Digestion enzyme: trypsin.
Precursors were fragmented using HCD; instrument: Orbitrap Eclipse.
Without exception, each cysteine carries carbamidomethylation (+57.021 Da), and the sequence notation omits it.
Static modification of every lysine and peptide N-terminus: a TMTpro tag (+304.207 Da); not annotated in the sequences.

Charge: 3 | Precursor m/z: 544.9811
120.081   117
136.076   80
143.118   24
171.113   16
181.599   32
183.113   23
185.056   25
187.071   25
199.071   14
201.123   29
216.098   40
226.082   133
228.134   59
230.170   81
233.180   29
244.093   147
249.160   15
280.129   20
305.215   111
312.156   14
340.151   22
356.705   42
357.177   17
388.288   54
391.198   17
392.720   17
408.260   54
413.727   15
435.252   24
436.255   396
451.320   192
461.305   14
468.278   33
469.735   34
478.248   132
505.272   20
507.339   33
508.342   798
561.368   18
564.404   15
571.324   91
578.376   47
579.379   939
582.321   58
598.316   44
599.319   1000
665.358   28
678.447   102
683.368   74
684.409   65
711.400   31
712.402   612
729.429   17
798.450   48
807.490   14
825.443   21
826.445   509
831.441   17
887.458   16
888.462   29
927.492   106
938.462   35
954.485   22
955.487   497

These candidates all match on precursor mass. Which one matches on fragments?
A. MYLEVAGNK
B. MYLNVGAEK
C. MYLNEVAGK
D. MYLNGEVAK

Candidate C, MYLNEVAGK. Matched b and y ions: 4 for A, 6 for B, 10 for C and 6 for D.

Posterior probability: 99%
Interpreted peaks: 451.320 = y1 +K | 508.342 = y2 +G | 579.379 = y3 +A | 678.447 = y4 +V | 807.490 = y5 +E | 436.255 = b1 +M | 599.319 = b2 +Y | 712.402 = b3 +L | 826.445 = b4 +N | 955.487 = b5 +E | 561.368 = y3-H2O | 938.462 = b5-NH3 | 408.260 = a1 | 571.324 = a2 | 684.409 = a3 | 798.450 = a4 | 927.492 = a5 | 143.118 = internal VA-CO | 171.113 = internal VA | 216.098 = internal NE-CO | 226.082 = internal NE-H2O | 228.134 = internal LN | 244.093 = internal NE | 357.177 = internal LNE | 391.198 = internal YLN | 136.076 = Y immonium | 305.215 = tag ion